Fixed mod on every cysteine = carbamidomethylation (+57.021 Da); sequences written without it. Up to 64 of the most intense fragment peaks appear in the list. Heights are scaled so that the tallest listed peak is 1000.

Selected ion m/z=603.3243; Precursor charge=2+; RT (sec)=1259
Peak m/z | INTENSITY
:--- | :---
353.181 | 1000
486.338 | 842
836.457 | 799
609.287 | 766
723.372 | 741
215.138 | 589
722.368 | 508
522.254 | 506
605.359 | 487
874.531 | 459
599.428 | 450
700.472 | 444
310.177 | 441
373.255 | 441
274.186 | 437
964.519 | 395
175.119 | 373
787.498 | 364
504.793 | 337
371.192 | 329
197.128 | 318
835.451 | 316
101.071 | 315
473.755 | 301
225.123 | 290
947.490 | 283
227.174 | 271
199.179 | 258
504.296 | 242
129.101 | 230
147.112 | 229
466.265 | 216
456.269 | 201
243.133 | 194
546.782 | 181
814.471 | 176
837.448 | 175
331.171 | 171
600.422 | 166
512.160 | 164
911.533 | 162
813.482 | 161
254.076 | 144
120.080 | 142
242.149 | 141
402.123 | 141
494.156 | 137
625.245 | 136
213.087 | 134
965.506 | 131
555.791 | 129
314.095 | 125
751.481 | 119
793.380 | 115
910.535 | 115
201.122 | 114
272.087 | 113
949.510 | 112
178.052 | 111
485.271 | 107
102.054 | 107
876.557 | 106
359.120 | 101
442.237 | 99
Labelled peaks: 147.112: y1+, 310.177: y2+, 522.254: y4+, 609.287: y5+, 722.368: y6+, 835.451: y7+, 243.133: b2+, 371.192: b3+, 129.101: y1-H2O+, 225.123: b2-H2O+, 353.181: b3-H2O+, 466.265: b4-H2O+, 102.054: a1+, 215.138: a2+, 101.071: immonium Q
ID: ELQLLSPDYK
Estimated confidence: 0.99
Could also be: none
Chemical formula: C55H88N12O18
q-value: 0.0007
Protein match: Uncharacterized protein C10orf120 (C10orf120, Q5SQS8)
Protein positions: 111-120
Species: Homo sapiens
Residues whose order the peaks leave open: E1-L2, P7-D8

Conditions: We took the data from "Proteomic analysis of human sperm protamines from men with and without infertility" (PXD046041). Taxonomy: Homo sapiens. Proteolysis: trypsin. The mass spectrometer used for acquisition was Orbitrap Fusion Lumos.